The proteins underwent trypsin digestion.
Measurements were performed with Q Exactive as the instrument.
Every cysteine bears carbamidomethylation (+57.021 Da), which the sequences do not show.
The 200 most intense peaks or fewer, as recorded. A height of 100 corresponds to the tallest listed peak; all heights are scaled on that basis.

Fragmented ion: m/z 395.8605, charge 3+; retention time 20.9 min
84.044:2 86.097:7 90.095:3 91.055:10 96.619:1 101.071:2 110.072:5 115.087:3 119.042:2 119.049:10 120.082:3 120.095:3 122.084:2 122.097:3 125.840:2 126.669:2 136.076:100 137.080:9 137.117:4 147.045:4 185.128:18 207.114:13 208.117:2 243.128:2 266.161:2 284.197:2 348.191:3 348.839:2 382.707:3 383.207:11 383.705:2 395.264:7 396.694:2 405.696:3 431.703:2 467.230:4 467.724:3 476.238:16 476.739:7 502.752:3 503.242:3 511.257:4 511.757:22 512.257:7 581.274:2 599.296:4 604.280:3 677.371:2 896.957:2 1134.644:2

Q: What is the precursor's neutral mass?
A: The expression (m/z − 1.00728) × 3 evaluates to 1184.560 Da.

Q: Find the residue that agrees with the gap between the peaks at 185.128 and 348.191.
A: The gap equals 163.063 and corresponds to tyrosine (Y), which has a residue mass of 163.063.

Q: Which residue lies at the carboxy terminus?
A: It is arginine (R).

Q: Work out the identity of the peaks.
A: 185.128 is y1 +R(+10.01); 348.191 is y2 +Y; 243.128 is y3++ +H; 599.296 is y4 +N; 383.207 is y5++ +R(+10.01); 476.238 is y7++ +AD; 511.757 is y8++ +A; 467.230 is y7-H2O++; 467.724 is y7-NH3++; 502.752 is y8-H2O++; 503.242 is y8-NH3++; 207.114 is a2; 110.072 is imm. H; 136.076 is imm. Y; 137.080 is imm. Y 13C; 208.117 is a2 13C; 383.705 is y5++ 13C; 476.739 is y7++ 13C; 512.257 is y8++ 13C

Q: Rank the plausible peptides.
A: YAADR(+10.01)NHYR(+10.01)
Conf.: 99%

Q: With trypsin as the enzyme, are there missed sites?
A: Zero missed sites.